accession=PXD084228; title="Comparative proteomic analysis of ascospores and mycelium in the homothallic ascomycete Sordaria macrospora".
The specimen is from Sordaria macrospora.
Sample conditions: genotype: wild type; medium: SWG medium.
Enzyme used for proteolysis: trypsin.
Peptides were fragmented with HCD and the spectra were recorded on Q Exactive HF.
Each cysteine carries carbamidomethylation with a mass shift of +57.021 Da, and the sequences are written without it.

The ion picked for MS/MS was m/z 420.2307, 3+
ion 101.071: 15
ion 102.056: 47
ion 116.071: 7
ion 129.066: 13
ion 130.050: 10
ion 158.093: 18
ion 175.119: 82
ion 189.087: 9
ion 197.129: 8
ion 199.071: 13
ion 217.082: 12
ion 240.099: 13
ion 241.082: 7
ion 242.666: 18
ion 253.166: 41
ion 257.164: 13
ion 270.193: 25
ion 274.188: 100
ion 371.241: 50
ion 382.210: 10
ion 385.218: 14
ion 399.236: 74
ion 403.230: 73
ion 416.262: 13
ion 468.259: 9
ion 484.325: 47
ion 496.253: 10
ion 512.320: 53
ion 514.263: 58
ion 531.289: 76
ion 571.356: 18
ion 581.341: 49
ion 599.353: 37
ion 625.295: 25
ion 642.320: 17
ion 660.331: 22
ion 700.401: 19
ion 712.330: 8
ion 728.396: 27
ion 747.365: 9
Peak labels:
immonium Q 101.071
immonium E 102.056
y1-NH3 158.093
y1 175.119
int. SE-CO 189.087
int. SE-H2O 199.071
int. SE 217.082
b2-NH3 253.166
y2-NH3 257.164
b2 270.193
y2 274.188
a3 371.241
b3-NH3 382.210
y3-H2O 385.218
b3 399.236
y3 403.230
a4 484.325
b4 512.320
y4-NH3 514.263
y4 531.289
a5 571.356
b5-H2O 581.341
b5 599.353
y5-H2O 642.320
y5 660.331
a6 700.401
b6 728.396
y6 747.365
Top candidate: LREISEQEVR 0.99
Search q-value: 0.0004; Protein match: General stress protein FMN-binding split barrel domain-containing protein (SMACR_00802, A0A8S8ZZU6); Position in protein: 247-256; Organism: Sordaria macrospora